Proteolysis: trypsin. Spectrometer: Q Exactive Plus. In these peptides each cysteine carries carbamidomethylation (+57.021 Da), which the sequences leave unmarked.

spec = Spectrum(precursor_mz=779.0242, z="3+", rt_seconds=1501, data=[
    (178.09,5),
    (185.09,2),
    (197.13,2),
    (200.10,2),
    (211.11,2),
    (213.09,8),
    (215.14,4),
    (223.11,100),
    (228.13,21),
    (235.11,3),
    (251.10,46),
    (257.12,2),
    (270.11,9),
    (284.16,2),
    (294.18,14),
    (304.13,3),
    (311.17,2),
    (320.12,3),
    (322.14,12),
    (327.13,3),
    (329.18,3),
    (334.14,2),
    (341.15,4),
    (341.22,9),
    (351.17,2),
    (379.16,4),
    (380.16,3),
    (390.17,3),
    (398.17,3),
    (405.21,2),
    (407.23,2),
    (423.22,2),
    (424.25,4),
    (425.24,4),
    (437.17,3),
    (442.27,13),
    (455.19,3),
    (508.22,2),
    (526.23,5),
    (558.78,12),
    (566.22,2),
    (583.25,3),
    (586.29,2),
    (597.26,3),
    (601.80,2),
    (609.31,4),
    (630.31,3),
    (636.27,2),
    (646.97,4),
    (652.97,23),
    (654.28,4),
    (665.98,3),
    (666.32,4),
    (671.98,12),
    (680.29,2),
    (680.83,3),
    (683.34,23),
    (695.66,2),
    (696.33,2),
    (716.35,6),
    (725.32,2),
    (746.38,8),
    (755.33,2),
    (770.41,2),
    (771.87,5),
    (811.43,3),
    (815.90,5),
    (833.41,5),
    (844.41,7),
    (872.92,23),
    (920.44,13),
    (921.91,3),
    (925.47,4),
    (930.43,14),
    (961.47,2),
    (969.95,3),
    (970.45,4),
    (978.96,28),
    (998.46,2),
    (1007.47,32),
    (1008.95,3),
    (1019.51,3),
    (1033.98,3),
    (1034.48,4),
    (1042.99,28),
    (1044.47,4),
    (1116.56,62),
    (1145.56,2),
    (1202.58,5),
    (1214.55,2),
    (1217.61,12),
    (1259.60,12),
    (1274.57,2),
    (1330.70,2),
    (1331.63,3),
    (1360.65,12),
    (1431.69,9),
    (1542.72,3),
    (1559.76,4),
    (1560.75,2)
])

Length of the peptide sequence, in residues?
23 residues long.

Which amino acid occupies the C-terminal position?
Lysine, symbol K.

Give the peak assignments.
294.18 is y2 +FK | 423.22 is y3 +E | 586.29 is y4 +Y | 683.34 is y5 +P | 811.43 is y6 +K | 925.47 is y7 +N | 1145.56 is y9 +GY | 1202.58 is y10 +G | 601.80 is y10^2 | 1259.60 is y11 +G | 630.31 is y11^2 | 1360.65 is y12 +T | 680.83 is y12^2 | 1431.69 is y13 +A | 716.35 is y13^2 | 815.90 is y15^2 +AQ | 844.41 is y16^2 +G | 872.92 is y17^2 +G | 930.43 is y18^2 +D | 978.96 is y19^2 +P | 1007.47 is y20^2 +G | 671.98 is y20^3 | 1042.99 is y21^2 +A | 695.66 is y21^3 | 251.10 is b2 +SY | 322.14 is b3 +A | 379.16 is b4 +G | 405.21 is y3-H2O | 666.32 is y5-NH3 | 1542.72 is y14-NH3 | 771.87 is y14-NH3^2 | 921.91 is y18-NH3^2 | 969.95 is y19-H2O^2 | 970.45 is y19-NH3^2 | 998.46 is y20-H2O^2 | 1033.98 is y21-H2O^2 | 1034.48 is y21-NH3^2 | 304.13 is b3-H2O | 223.11 is a2 | 351.17 is a4 | 185.09 is int PD-CO | 200.10 is int AQ | 213.09 is int PD | 235.11 is int YA | 257.12 is int GAQ | 270.11 is int GPD | 327.13 is int GPDG | 341.15 is int AGPD | 390.17 is int PYE | 398.17 is int PDGGA | 526.23 is int PDGGAQ

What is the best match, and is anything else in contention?
1) SYAGPDGGAQATGGGYNKPYEFK: firm, 99%
Probably mixed in: LNITPVSSPAQTSSR (2+), giving 228.13 is b2 | 341.22 is b3 | 442.27 is b4 | 746.38 is y7 | 833.41 is y8 | 920.44 is y9 | 1019.51 is y10 | 1116.56 is y11 | 1217.61 is y12 | 1330.70 is y13